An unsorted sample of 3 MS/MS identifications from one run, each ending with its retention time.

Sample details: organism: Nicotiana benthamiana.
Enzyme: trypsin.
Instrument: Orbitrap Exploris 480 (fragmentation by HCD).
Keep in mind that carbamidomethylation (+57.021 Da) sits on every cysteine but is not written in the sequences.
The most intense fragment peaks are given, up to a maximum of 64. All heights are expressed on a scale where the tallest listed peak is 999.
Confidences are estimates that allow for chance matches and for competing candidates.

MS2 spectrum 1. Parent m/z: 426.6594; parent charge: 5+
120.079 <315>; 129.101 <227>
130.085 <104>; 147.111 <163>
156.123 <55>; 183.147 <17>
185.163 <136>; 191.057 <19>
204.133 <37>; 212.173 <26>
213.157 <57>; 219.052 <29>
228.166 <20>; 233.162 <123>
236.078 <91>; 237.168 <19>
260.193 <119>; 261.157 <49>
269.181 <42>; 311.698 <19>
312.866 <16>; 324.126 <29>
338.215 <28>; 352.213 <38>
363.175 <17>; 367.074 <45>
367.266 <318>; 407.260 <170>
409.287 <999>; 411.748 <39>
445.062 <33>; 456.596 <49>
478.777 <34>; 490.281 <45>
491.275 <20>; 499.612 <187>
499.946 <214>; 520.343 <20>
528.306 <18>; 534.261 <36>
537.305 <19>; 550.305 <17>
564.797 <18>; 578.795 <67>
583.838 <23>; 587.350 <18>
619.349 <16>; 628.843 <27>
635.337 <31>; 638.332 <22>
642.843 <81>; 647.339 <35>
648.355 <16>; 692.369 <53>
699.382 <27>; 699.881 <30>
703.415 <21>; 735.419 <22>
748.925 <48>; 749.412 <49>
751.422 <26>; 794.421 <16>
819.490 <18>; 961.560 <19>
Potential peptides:
1) IVKPQHFLPIHGELLFLK | 99%
Peaks accounted for: 120.079 imm. F | 129.101 y1-H2O | 130.085 y1-NH3 | 147.111 y1 | 185.163 a2 | 204.133 y3++ | 213.157 b2 | 260.193 y2 | 324.126 internal HGE | 352.213 b6++ | 363.175 internal PQH | 407.260 y3 | 456.596 b12+++ | 478.777 y8++ | 499.612 b13+++ | 499.946 b13+++ isotope | 520.343 y4 | 534.261 internal PIHGE | 537.305 b14+++ | 583.838 y10++ | 587.350 b10++ | 647.339 internal PIHGEL | 703.415 b6 | 819.490 y7
RT (min): 93.0

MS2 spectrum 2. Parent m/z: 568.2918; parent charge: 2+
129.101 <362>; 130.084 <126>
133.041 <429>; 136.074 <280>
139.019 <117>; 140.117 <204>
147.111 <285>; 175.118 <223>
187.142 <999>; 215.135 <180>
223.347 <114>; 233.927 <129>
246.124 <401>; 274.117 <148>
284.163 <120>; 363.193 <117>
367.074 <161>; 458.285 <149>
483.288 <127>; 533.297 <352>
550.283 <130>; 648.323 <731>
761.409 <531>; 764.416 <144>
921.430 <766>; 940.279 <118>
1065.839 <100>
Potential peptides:
1) TLCIDAVTSR | 99%
Peaks accounted for: 133.041 imm. C(cam) | 175.118 y1 | 187.142 a2 | 215.135 b2 | 246.124 internal LC-CO | 274.117 internal LC | 363.193 y3 | 533.297 y5 | 648.323 y6 | 761.409 y7 | 921.430 y8
RT (min): 73.4

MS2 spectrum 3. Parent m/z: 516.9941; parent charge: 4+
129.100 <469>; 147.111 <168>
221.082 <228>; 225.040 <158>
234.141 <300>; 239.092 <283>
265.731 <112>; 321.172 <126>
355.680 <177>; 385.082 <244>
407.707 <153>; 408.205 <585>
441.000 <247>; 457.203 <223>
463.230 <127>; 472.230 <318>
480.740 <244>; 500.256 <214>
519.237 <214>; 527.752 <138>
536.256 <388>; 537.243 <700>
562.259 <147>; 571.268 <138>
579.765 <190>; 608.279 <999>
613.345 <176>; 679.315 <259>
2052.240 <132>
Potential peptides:
1) KFSHLNSEQSNNAAESSSK | 99%
Peaks accounted for: 129.100 y1-H2O | 147.111 y1 | 234.141 y2 | 321.172 y3 | 355.680 b6-NH3++ | 407.707 b7++ | 408.205 y4 | 472.230 b8++ | 500.256 b4 | 519.237 y5-H2O | 536.256 b9++ | 537.243 y5 | 579.765 b10++ | 608.279 y6 | 679.315 y7
RT (min): 27.9